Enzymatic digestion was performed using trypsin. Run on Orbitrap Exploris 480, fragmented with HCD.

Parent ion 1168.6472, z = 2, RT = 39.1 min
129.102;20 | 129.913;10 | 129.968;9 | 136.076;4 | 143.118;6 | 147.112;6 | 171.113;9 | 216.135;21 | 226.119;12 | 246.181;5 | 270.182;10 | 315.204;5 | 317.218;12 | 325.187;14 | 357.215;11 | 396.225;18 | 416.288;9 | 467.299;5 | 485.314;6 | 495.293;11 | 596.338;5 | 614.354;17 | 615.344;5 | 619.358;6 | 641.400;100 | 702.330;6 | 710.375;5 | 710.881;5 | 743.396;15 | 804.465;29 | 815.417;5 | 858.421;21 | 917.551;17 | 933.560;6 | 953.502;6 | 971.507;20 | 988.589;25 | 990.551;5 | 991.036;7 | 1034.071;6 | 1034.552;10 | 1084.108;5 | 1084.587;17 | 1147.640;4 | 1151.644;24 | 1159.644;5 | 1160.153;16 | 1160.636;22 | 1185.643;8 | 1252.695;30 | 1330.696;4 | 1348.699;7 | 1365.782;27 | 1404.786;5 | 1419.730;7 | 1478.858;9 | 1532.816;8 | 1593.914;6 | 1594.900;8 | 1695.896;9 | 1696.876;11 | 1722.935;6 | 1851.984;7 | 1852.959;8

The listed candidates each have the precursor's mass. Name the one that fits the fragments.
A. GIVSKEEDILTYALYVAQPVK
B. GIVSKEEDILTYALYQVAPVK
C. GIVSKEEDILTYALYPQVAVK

C, namely GIVSKEEDILTYALYPQVAVK.

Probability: 99%
Fragment assignments:
y(1)-H2O: 129.102
imm(Y): 136.076
a(2): 143.118
y(1): 147.112
b(2): 171.113
int SK: 216.135
int PQ: 226.119
y(2): 246.181
b(3): 270.182
int VSK: 315.204
y(3): 317.218
int PQV: 325.187
b(4): 357.215
int PQVA: 396.225
y(4): 416.288
b(5)-H2O: 467.299
b(5): 485.314
int PQVAV: 495.293
b(6)-H2O: 596.338
b(6): 614.354
y(6): 641.400
b(13)++: 710.375
b(13)++ 13C: 710.881
b(7): 743.396
y(7): 804.465
b(8): 858.421
y(8): 917.551
b(9)-H2O: 953.502
b(9): 971.507
y(9): 988.589
y(17)++: 990.551
y(18)++: 1034.071
b(10): 1084.587
y(10): 1151.644
precursor-H2O++: 1159.644
b(11): 1185.643
y(11): 1252.695
b(12)-H2O: 1330.696
b(12): 1348.699
y(12): 1365.782
b(13): 1419.730
y(13): 1478.858
b(14): 1532.816
y(14): 1593.914
b(15): 1695.896
y(15): 1722.935
y(16): 1851.984